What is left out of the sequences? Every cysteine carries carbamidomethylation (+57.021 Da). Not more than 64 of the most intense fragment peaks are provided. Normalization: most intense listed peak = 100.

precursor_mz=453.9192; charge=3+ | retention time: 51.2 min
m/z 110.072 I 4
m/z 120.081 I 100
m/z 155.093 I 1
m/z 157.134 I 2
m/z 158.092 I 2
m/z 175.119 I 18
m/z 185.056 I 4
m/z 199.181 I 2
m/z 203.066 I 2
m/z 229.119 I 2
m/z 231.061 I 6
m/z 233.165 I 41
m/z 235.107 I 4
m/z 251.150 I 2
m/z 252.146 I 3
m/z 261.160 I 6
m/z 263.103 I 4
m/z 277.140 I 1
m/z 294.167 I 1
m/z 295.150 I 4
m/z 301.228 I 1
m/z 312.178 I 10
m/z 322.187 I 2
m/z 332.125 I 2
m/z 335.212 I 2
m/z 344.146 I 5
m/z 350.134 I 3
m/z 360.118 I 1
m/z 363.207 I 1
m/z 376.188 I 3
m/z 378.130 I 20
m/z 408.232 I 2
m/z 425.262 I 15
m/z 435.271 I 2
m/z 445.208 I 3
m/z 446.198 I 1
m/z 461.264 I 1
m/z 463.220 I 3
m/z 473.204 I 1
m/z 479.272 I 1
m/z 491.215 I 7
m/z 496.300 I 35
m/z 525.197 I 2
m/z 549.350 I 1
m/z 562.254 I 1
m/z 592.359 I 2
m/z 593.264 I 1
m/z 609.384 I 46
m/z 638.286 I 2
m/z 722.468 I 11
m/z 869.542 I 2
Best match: FIDDFILALHR
Reliability: very high
Modified residues: none; Elemental formula: C65H98N16O16; Precursor error: +0.8 ppm; Explained intensity: 91%; Cleavages seen: 9 of 10; Residues the ladder does not order: F1-I2
Identified fragments:
m/z 110.072 I 4 immonium H
m/z 120.081 I 100 immonium F
m/z 155.093 I 1 n/a
m/z 157.134 I 2 n/a
m/z 158.092 I 2 y1-NH3
m/z 175.119 I 18 y1
m/z 185.056 I 4 n/a
m/z 199.181 I 2 n/a
m/z 203.066 I 2 internal-DD-CO
m/z 229.119 I 2 internal-ID
m/z 231.061 I 6 internal-DD
m/z 233.165 I 41 a2
m/z 235.107 I 4 internal-DF-CO
m/z 251.150 I 2 internal-LH
m/z 252.146 I 3 n/a
m/z 261.160 I 6 b2
m/z 263.103 I 4 internal-DF
m/z 277.140 I 1 n/a
m/z 294.167 I 1 y2-H2O
m/z 295.150 I 4 y2-NH3
m/z 301.228 I 1 n/a
m/z 312.178 I 10 y2
m/z 322.187 I 2 internal-ALH
m/z 332.125 I 2 n/a
m/z 335.212 I 2 n/a
m/z 344.146 I 5 internal-IDD
m/z 350.134 I 3 n/a
m/z 360.118 I 1 n/a
m/z 363.207 I 1 n/a
m/z 376.188 I 3 b3
m/z 378.130 I 20 internal-DDF
m/z 408.232 I 2 y3-NH3
m/z 425.262 I 15 y3
m/z 435.271 I 2 y7++
m/z 445.208 I 3 n/a
m/z 446.198 I 1 n/a
m/z 461.264 I 1 n/a
m/z 463.220 I 3 a4
m/z 473.204 I 1 b4-H2O
m/z 479.272 I 1 y4-NH3
m/z 491.215 I 7 b4
m/z 496.300 I 35 y4
m/z 525.197 I 2 n/a
m/z 549.350 I 1 n/a
m/z 562.254 I 1 n/a
m/z 592.359 I 2 y5-NH3
m/z 593.264 I 1 n/a
m/z 609.384 I 46 y5
m/z 638.286 I 2 b5
m/z 722.468 I 11 y6
m/z 869.542 I 2 y7

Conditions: Species: Homo sapiens. The fragmentation method was HCD.